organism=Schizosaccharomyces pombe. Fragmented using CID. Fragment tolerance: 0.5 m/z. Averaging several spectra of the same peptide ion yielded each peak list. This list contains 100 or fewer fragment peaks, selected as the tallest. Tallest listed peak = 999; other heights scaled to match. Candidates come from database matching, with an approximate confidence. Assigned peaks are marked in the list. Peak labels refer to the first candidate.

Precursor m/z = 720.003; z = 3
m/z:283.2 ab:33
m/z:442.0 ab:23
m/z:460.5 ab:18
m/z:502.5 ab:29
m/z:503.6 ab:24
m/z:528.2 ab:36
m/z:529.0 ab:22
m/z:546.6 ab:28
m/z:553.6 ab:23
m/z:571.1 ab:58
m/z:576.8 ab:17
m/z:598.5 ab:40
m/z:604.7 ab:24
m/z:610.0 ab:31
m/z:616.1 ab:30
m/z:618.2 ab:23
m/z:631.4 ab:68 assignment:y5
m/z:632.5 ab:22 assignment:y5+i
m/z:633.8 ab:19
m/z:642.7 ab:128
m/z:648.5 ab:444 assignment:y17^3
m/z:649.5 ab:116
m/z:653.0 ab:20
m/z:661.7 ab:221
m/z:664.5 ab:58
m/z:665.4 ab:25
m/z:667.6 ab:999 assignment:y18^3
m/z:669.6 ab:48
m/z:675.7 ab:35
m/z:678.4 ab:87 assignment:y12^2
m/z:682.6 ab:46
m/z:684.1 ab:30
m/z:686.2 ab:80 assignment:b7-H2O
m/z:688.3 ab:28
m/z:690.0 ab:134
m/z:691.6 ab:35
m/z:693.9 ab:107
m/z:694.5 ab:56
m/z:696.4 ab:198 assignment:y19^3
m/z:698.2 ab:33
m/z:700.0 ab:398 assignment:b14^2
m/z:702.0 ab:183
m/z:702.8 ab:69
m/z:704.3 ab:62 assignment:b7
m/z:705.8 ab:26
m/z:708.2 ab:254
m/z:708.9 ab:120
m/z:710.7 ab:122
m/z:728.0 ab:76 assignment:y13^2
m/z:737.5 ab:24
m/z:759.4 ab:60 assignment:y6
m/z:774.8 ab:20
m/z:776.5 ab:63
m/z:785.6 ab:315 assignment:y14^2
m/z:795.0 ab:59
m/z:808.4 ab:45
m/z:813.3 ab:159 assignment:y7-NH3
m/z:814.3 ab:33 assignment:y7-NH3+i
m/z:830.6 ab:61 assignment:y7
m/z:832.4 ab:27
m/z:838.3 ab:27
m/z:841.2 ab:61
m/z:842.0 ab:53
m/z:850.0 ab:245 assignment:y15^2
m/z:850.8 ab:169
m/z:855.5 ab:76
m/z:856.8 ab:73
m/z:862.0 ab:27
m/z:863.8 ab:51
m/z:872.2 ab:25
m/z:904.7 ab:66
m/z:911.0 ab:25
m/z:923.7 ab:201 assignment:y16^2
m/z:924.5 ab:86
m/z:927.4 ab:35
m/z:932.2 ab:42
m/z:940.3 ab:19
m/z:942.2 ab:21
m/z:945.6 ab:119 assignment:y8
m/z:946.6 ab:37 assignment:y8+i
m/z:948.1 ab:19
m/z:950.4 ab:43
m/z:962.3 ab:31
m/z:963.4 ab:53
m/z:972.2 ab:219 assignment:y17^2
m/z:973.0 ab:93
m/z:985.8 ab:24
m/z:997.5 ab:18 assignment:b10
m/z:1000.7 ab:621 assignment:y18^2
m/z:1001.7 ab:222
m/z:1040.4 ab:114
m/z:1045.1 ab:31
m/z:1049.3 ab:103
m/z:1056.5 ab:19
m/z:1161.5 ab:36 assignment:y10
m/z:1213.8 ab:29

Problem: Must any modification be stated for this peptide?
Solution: None.

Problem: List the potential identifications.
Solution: ASGPFEDVGHSEDAQELLEK
Match confidence: near certain
Could also be: none